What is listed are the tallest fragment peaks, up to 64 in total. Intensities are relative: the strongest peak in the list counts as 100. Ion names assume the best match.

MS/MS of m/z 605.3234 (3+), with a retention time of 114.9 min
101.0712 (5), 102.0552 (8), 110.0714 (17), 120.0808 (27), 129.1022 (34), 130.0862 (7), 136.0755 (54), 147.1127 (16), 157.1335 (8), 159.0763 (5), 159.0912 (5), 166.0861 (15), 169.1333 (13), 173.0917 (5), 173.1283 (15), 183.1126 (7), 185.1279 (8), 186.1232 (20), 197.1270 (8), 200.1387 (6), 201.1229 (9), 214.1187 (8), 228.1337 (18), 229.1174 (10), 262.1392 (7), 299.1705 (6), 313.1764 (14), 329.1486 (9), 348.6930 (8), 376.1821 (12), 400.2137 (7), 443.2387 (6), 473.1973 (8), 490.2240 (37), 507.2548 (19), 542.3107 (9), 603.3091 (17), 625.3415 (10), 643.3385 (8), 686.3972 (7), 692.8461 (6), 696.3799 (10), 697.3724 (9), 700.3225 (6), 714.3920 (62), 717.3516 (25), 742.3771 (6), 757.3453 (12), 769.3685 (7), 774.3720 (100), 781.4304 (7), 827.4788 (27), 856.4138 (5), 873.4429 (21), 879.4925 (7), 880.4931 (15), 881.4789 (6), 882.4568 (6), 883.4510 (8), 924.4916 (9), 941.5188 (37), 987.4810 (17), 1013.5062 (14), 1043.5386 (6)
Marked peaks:
y1	147.11
y2	262.14
y3	376.18
y4	490.22
y5	603.31
y6	717.35
y7	774.37
y8	873.44
y9	987.48
b3	443.24
b4	542.31
b6	714.39
b7	827.48
b8	941.52
y1-18	129.10
y1-17	130.09
y4-17	473.20
y6-17	700.32
y7-17	757.35
y8-17	856.41
b5-18	625.34
b5-18^2	313.18
b6-18	696.38
b6-17	697.37
b6-18^2	348.69
b8-17	924.49
a6	686.40
int(AI-28)	157.13
int(TA)	173.09
int(VT-28)	173.13
int(VT-18)	183.11
int(AI)	185.13
int(NV-28)	186.12
int(QV-28)	200.14
int(VT)	201.12
int(NV)	214.12
int(QV)	228.13
int(AIN)	299.17
imm(Q)	101.07
imm(W)	159.09
Possible identities:
1) KWQVTAINVGNINNDK	99%
PTMs: none
Molecular formula: C79H128N24O25
Calculated monoisotopic mass: 1812.9482 Da
Precursor error: +0.1 ppm
Matched intensity: 69%
Cleavages seen: 12 of 15
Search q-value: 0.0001
Measured neutral mass: 1812.948 Da
Residues the ladder does not order: K1-Q3, T5-A6

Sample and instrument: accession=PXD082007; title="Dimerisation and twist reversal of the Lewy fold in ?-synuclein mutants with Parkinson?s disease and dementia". The analysed material came from Homo sapiens. The sample: material: brain; extract: sarkosyl-insoluble fraction; method: label-free LC-MS/MS, Q Exactive Plus. Digestion was done with trypsin. Fragmentation used: HCD.